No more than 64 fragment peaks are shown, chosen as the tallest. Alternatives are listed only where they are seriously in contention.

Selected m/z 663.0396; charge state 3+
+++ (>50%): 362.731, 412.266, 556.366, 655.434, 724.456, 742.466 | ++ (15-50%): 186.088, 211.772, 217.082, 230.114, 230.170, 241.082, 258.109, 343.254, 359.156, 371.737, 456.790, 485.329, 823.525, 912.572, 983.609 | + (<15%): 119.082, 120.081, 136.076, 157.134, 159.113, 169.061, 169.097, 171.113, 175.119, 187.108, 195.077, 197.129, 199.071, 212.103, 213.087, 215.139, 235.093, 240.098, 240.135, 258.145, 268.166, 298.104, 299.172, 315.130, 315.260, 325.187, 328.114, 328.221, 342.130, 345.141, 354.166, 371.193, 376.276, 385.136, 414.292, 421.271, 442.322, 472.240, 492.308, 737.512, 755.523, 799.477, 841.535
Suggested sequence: (+229.16)-IAAAVSVAALTQELGQES, probability 99%
Molecular formula: C83[13C]4H148N21[15N]O30; Calculated mass: 1986.0836 Da; Precursor error: +6.7 ppm; Intensity explained: 67%; Backbone bonds with an ion: 10 of 17; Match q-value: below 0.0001; Protein match: Iron-sulfur cluster carrier protein (Synpcc7942_1105, Q31P84); Location: 344-361; Observed mass: 1986.097 Da
Ions assigned: 556.366 [b(4)]; 724.456 [b(6)-H2O]; 742.466 [b(6)]; 655.434 [b(5)]; 217.082 [y(2)-H2O]; 485.329 [b(3)]; 230.114 [int TQ]; 912.572 [b(8)]; 230.170 [whole tag]; 983.609 [b(9)]; 186.088 [int GQ]; 258.109 [int QE]; 359.156 [int TQE]; 343.254 [b(1)]; 823.525 [b(7)-H2O]; 414.292 [b(2)]; 841.535 [b(7)]; 215.139 [int LT]; 187.108 [int VS]; 169.097 [int VS-H2O]; 299.172 [int LGQ]; 171.113 [int AV]; 197.129 [int LT-H2O]; 472.240 [int LTQE]; 315.130 [int GQE]; 240.098 [int QE-H2O]; 212.103 [int TQ-H2O]; 159.113 [int VS-CO]; 240.135 [int AVS-H2O]; 235.093 [y(2)]; 371.193 [int QEL]; 315.260 [a(1)]; 345.141 [y(3)-H2O]; 258.145 [int AVS]

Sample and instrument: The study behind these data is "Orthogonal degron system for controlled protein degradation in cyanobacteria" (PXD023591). Material from Synechococcus elongatus PCC 7942 = FACHB-805 was analysed. Recorded for this sample: strain: PCC 7942; method: TMT labelling, nanoLC-MS/MS Q Exactive HF-X, HCD DDA; mixed conditions: uninduced, 2 h induced, 4 h induced degron system (3 replicates each). The digestion used trypsin.